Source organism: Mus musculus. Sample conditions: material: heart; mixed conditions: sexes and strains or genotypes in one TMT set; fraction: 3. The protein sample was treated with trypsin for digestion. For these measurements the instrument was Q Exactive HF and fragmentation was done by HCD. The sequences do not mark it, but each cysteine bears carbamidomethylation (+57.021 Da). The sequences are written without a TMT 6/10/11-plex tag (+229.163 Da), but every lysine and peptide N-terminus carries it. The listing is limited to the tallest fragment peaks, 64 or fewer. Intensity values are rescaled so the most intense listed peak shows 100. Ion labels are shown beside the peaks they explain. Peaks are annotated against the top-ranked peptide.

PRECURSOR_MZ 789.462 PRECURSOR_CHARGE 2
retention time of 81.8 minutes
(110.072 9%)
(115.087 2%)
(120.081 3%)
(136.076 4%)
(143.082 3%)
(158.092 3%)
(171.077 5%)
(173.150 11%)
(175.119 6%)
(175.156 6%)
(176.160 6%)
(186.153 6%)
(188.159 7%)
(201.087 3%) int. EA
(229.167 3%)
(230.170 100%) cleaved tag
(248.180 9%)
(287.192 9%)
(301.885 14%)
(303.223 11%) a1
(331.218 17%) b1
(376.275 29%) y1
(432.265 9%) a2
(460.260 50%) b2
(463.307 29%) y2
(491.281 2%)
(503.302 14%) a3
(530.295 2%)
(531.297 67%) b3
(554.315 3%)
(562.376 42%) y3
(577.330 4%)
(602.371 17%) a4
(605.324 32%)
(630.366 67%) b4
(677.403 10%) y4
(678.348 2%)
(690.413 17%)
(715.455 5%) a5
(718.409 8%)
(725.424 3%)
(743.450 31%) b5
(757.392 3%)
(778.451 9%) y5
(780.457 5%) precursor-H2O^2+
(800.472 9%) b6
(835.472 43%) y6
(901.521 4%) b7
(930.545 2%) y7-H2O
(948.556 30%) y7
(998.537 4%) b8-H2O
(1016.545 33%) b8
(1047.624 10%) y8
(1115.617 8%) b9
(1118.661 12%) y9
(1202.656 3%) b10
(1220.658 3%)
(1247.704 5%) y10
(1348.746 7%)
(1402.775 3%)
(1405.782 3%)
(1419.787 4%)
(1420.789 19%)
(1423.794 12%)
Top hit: TEAVIGTDVSK
Conf.: firm, 99%
Other candidates: none
Mods: only the fixed ones | Calculated monoisotopic mass: 1576.9078 Da | Backbone bonds with an ion: 10 of 10 | Source protein: Xin actin-binding repeat-containing protein 2 (Xirp2, Q4U4S6) | Residues: 602-612 | Taxon: Mus musculus | Measured neutral mass: 1576.909 Da